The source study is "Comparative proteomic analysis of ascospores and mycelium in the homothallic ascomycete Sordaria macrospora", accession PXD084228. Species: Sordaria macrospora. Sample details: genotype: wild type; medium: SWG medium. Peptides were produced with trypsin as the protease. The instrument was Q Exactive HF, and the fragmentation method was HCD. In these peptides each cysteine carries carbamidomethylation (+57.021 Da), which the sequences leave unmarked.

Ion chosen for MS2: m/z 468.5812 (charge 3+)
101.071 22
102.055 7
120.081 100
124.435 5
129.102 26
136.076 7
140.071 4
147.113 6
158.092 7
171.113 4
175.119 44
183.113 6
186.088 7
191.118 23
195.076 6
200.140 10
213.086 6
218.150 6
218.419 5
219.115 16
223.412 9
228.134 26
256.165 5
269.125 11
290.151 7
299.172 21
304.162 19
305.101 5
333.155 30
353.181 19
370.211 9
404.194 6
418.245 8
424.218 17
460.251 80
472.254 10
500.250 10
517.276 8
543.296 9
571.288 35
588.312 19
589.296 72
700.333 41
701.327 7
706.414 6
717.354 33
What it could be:
- FANLAAVQEGVER | 99%
Molecular formula: C61H98N18O20
Intensity explained: 77%
Cleavages seen: 9 of 12
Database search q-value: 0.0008
Organism: Sordaria macrospora
Observed mass: 1402.722 Da
Residues the ladder does not order: F1-A2, L4-A5, G10-V11
Labelled peaks: {"175.12": "y1", "304.16": "y2", "460.25": "y4", "589.30": "y5", "717.35": "y6", "219.12": "b2", "333.16": "b3", "517.28": "b5", "588.31": "b6", "158.09": "y1-NH3", "700.33": "y6-NH3", "500.25": "b5-NH3", "571.29": "b6-NH3", "191.12": "a2", "171.11": "int. AV", "186.09": "int. AN", "200.14": "int. NL-CO", "228.13": "int. NL", "256.17": "int. LAA", "299.17": "int. ANL", "370.21": "int. ANLA", "101.07": "Imm-Q", "102.06": "Imm-E", "120.08": "Imm-F"}